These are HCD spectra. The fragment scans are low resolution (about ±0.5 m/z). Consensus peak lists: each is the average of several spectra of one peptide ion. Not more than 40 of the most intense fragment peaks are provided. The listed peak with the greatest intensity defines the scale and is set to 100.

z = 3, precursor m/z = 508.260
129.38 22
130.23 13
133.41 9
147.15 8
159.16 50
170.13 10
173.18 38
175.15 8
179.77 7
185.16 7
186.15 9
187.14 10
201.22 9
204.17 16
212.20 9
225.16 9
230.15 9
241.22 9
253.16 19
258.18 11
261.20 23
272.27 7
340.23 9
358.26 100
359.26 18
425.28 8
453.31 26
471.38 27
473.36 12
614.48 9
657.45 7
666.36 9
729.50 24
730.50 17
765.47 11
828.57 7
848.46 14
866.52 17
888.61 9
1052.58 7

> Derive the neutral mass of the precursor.
1521.758 Da. Working: subtract the proton mass 1.00728 from the m/z, then multiply by 3.

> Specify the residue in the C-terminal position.
K (lysine).

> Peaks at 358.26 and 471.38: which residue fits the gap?
The separation is 113.12, consistent with leucine or isoleucine (L/I) at residue mass 113.08.

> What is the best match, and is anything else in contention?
{"SIDHPTNTWLPGGK": 0.99}

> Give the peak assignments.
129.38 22 ?
130.23 13 ?
133.41 9 ?
147.15 8 y1
159.16 50 Imm-W
170.13 10 ?
173.18 38 a2
175.15 8 ?
179.77 7 y4^2
185.16 7 ?
186.15 9 y2-18
187.14 10 y2-17
201.22 9 b2
204.17 16 y2
212.20 9 ?
225.16 9 ?
230.15 9 ?
241.22 9 ?
253.16 19 ?
258.18 11 ?
261.20 23 y3
272.27 7 ?
340.23 9 y4-18
358.26 100 y4
359.26 18 y4 isotope
425.28 8 ?
453.31 26 b4
471.38 27 y5
473.36 12 ?
614.48 9 ?
657.45 7 y6
666.36 9 ?
729.50 24 ?
730.50 17 ?
765.47 11 b7
828.57 7 ?
848.46 14 b8-18
866.52 17 b8
888.61 9 ?
1052.58 7 b9